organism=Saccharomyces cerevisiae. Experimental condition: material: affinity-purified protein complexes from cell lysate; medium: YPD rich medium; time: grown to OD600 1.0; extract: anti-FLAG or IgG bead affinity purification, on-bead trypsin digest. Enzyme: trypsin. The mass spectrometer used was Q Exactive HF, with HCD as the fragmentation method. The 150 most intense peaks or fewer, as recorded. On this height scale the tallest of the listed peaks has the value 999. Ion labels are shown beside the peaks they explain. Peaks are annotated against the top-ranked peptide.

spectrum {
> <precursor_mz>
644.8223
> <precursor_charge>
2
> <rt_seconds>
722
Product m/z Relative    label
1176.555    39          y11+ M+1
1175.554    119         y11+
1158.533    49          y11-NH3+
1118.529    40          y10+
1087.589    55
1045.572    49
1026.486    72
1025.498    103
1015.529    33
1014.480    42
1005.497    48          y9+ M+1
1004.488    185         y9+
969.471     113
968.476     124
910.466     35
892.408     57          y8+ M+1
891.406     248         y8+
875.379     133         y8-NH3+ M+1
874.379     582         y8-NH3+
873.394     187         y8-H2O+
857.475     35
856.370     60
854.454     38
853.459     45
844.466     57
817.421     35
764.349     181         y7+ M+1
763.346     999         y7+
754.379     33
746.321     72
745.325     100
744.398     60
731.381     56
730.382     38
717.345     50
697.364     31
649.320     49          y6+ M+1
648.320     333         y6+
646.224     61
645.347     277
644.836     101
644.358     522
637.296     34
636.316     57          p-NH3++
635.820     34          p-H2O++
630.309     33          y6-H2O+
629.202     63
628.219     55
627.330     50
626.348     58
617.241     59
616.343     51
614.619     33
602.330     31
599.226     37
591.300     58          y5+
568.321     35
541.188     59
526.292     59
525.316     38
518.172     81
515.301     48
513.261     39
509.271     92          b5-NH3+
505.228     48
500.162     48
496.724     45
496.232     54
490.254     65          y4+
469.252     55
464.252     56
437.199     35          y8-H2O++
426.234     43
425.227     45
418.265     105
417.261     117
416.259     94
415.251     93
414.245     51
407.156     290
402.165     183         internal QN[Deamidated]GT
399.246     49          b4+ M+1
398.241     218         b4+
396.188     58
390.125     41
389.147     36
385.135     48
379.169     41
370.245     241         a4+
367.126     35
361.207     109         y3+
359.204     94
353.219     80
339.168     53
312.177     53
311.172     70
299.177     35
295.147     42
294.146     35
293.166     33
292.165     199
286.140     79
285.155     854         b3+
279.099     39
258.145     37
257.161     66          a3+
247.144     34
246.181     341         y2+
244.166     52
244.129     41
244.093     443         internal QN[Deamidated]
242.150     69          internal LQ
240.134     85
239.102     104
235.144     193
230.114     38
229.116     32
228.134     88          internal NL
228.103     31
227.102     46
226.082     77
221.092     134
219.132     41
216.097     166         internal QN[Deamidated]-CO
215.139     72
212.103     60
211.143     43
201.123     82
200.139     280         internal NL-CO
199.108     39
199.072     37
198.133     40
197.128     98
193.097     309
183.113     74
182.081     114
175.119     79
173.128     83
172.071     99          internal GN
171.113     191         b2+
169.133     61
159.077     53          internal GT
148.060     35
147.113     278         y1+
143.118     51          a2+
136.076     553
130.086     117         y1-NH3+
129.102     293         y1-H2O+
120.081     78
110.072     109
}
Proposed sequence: LGNLQN[Deamidated]GTEDVK (0.99)
Modified residues: deamidation on N6 | Theoretical neutral mass: 1287.6307 Da | Precursor mass error: -0.5 ppm | Matched intensity: 49% | Cleavages seen: 11 of 11 | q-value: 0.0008 | Precursor neutral mass: 1287.630 Da | Residues the ladder does not order: none